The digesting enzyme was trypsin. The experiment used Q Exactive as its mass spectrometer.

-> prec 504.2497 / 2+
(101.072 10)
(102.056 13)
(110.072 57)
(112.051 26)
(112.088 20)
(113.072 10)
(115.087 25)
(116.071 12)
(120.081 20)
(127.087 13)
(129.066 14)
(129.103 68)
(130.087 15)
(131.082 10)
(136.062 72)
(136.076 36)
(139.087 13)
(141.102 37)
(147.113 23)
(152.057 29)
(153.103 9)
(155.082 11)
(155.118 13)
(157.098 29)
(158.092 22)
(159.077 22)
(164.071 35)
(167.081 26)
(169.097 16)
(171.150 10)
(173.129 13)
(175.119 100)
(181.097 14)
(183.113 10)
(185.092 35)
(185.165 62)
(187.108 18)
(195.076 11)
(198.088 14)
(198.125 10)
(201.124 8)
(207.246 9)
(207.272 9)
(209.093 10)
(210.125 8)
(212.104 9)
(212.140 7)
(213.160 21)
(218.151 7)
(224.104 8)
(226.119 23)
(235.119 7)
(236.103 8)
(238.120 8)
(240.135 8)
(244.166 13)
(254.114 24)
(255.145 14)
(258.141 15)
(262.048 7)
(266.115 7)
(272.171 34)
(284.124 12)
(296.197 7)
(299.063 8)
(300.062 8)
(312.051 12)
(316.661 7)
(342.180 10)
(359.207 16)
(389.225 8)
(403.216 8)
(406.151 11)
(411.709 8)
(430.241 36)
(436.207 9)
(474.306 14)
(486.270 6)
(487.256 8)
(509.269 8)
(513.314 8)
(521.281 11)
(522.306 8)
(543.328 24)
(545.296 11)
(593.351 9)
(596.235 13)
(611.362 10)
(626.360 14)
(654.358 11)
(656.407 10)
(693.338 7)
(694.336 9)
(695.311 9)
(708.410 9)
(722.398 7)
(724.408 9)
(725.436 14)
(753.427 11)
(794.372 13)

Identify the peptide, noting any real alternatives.
SPS(ph)LIAPSR 0.85 / S(ph)PSLIAPSR 0.10
The peaks do not settle the modification site.

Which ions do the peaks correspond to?
112.088 (Imm-R-NH3); 157.098 (a2); 158.092 (y1-NH3); 167.081 (b2-H2O); 175.119 (y1); 185.092 (b2); 254.114 (b3-H3PO4); 272.171 (y5++); 342.180 (y3-NH3); 359.207 (y3); 430.241 (y4); 543.328 (y5); 656.407 (y6); 725.436 (y7-H3PO4)

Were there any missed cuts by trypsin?
None.

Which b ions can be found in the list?
b2.

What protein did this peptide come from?
Glucan 1, 4-alpha-glucosidase (NCU01085, Q1K887), residues 122 to 130.